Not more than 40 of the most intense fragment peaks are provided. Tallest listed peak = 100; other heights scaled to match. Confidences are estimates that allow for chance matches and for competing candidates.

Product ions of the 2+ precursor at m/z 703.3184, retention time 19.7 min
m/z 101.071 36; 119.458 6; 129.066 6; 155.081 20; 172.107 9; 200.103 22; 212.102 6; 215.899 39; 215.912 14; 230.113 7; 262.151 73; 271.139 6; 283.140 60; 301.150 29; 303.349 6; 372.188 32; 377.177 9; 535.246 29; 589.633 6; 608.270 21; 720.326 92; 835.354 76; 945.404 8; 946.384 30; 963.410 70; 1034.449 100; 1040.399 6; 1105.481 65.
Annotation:
262.151: y2
377.177: y3
535.246: y5
720.326: y7
835.354: y8
963.410: y9
1034.449: y10
1105.481: y11
301.150: b3
372.188: b4
945.404: y9-H2O
946.384: y9-NH3
608.270: y12-H2O^2+
155.081: b2-H2O
283.140: b3-H2O
172.107: int. QA-CO
200.103: int. QA
212.102: int. TQ-H2O
230.113: int. TQ
271.139: int. QAA
101.071: immonium Q
Best candidate: ATQAAQDGQSADSR [99%]
PTMs: none | Calculated mass: 1404.6229 Da | Mass error: -0.5 ppm | Share of listed intensity explained: 91% | Backbone bonds with an ion: 8 of 13 | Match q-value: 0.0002 | Observed mass: 1404.622 Da

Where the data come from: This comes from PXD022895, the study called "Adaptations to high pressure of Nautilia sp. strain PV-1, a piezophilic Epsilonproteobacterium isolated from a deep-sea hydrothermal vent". This one is from Nautilia sp. PV-1. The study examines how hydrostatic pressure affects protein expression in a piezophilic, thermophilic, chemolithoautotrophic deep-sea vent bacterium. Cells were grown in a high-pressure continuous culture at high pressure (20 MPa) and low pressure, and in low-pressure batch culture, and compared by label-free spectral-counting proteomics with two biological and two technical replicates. Experimental condition: strain: PV-1; material: cells; genome: NZ_CP026530. Digestion protease: trypsin. The experiment used Q Exactive HF as its mass spectrometer.